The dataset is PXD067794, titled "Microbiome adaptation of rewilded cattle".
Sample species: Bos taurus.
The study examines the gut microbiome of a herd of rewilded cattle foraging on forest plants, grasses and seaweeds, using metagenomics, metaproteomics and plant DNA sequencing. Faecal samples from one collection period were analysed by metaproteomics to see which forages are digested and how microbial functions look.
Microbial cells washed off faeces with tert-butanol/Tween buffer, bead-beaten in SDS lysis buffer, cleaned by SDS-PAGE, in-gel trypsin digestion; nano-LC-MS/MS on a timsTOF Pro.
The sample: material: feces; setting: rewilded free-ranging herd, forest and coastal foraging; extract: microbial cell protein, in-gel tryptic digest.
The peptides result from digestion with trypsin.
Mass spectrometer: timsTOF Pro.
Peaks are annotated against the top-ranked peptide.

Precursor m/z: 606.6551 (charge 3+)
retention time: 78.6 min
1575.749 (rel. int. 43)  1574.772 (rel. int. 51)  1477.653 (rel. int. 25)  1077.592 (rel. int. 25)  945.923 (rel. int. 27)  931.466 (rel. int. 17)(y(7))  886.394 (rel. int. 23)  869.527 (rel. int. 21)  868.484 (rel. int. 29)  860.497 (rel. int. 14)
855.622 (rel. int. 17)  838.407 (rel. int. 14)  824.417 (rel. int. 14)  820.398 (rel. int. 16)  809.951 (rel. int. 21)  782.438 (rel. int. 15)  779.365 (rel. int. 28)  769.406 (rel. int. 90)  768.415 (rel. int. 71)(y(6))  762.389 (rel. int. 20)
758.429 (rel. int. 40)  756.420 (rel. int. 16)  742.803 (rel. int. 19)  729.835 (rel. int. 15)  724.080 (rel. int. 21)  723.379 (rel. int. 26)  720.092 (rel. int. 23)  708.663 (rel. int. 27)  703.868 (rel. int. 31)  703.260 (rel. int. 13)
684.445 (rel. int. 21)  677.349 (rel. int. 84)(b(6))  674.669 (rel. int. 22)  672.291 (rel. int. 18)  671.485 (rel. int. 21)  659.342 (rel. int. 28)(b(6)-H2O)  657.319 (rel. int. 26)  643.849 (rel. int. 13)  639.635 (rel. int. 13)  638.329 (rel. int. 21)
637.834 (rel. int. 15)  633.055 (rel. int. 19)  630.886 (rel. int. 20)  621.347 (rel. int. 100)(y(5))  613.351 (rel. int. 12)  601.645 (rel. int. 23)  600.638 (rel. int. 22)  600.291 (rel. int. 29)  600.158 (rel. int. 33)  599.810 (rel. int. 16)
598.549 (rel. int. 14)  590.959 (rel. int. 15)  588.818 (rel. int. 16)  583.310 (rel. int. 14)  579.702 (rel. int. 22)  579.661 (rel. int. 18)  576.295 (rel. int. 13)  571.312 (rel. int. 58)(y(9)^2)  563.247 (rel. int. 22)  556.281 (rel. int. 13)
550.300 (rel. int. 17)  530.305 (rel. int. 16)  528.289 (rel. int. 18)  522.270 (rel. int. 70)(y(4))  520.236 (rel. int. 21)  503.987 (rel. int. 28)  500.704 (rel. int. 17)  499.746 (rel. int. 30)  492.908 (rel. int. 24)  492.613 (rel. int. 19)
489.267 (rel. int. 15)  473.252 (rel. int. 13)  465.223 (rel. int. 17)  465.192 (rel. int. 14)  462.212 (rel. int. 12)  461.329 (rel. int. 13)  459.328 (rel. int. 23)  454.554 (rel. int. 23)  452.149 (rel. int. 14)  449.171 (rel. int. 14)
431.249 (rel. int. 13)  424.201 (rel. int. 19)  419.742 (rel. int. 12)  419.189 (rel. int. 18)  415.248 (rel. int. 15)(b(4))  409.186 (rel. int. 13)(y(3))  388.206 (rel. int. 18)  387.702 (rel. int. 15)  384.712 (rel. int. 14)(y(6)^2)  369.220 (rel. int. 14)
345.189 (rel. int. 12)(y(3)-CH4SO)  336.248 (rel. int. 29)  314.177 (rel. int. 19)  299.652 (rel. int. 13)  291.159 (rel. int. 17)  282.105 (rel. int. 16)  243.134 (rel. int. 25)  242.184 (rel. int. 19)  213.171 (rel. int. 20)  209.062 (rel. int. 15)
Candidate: IVTTDFPLYFVIM[Oxidation]SR
Assignment confidence: 0.99
Mods: oxidation on M13
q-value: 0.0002
Measured neutral mass: 1816.943 Da
Order taken from the database: I1-T4, D5-F6, P7-L8, M13-R15